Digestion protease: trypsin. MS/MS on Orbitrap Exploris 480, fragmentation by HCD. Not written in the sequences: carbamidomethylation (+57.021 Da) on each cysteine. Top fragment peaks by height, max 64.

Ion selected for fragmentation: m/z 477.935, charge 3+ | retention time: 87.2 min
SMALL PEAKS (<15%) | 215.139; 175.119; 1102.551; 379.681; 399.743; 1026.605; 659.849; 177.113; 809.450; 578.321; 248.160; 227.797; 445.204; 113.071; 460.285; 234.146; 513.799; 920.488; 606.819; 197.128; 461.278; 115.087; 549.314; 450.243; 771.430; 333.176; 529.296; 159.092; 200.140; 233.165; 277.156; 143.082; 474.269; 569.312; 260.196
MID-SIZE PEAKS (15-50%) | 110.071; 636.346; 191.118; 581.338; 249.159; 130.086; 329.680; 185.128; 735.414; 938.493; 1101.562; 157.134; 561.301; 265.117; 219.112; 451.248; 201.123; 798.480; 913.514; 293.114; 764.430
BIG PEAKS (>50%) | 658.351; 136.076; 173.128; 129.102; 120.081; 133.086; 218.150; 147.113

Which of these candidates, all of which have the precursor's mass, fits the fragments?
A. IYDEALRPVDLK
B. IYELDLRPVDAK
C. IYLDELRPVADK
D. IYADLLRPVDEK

Answer: B (IYELDLRPVDAK).

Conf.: strong, 90%
Annotation: 129.102 (y1-18) | 130.086 (y1-17) | 136.076 (imm(Y)) | 147.113 (y1) | 200.140 (y2-18) | 201.123 (y2-17) | 218.150 (y2) | 249.159 (a2) | 277.156 (b2) | 333.176 (y3) | 399.743 (y7(2+)) | 513.799 (y9(2+)) | 529.296 (y5) | 569.312 (y10-18(2+)) | 578.321 (y10(2+)) | 659.849 (y11(2+)) | 798.480 (y7) | 913.514 (y8) | 1026.605 (y9)
Probable co-eluting peptide: ALIPSLEGR [z=2] - 175.119 (y1) | 185.128 (b2) | 474.269 (y4) | 561.301 (y5) | 658.351 (y6) | 771.430 (y7)